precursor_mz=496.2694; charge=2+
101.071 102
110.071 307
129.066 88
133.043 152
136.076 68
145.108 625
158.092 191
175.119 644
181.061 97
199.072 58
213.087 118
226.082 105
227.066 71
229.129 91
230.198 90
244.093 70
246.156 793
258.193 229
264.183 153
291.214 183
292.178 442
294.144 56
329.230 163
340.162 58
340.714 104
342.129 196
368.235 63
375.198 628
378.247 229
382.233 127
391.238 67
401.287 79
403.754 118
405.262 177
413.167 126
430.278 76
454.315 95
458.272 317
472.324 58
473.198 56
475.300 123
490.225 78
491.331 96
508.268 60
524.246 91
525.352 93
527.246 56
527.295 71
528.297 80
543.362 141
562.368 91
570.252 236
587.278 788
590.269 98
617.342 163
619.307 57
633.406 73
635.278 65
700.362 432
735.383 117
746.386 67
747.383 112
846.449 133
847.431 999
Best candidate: [+144.1021]-FLPDEAR
P(correct): 0.99
Elemental formula: C42[13C]3H70N11[15N]O13
Calculated mass: 990.5256 Da
Mass error: -1.4 ppm
Matched intensity: 51%
Backbone bonds with an ion: 6 of 6
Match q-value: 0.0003
From protein: NADH dehydrogenase [ubiquinone] 1 subunit C2 (Ndufc2, Q9CQ54)
Position in protein: 13-19
Residues the ladder does not order: none
Peak labels:
145.108: cleaved tag
158.092: y1-NH3
175.119: y1
213.087: internal PD
229.129: y2-NH3
246.156: y2
264.183: a1
292.178: b1
294.144: y5++
342.129: internal PDE
375.198: y3
405.262: b2
413.167: internal PDEA
473.198: y4-NH3
490.225: y4
570.252: y5-NH3
587.278: y5
617.342: b4
700.362: y6
746.386: b5

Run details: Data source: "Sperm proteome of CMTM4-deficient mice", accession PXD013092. Taxonomy: Mus musculus. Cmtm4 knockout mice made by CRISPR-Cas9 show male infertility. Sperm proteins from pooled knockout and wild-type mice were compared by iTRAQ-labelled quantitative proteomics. Sample details: material: sperm; itraq mix: Cmtm4 knockout and wild type. Digestion protease: trypsin. Tandem mass spectra were obtained on Q Exactive.